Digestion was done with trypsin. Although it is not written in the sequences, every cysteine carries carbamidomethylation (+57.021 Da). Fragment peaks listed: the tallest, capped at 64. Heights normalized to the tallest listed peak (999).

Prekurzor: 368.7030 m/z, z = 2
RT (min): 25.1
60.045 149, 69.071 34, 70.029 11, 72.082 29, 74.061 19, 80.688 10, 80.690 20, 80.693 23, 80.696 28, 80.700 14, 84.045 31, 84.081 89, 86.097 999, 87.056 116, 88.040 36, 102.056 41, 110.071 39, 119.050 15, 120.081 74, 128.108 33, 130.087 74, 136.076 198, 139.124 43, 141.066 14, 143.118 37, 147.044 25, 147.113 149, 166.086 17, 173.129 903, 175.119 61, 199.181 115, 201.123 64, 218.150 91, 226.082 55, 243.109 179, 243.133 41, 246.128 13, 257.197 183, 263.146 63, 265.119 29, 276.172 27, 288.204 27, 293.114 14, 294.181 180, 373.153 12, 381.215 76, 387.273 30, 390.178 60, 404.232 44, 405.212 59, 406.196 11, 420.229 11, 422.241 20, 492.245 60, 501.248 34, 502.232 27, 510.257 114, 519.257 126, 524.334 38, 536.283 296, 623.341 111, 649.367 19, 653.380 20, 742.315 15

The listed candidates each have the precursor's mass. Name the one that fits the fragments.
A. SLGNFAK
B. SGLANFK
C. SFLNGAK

Option A.

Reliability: fairly high
Annotation: 147.113 (y1 +K), 218.150 (y2 +A), 536.283 (y5 +GNF), 649.367 (y6 +L), 201.123 (b2 +SL), 519.257 (b5 +GNF), 130.087 (y1-NH3), 501.248 (b5-H2O), 502.232 (b5-NH3), 60.045 (a1), 173.129 (a2), 390.178 (internal GNFA), 84.081 (K-NH3 immonium), 86.097 (L/I immonium), 87.056 (N immonium), 120.081 (F immonium)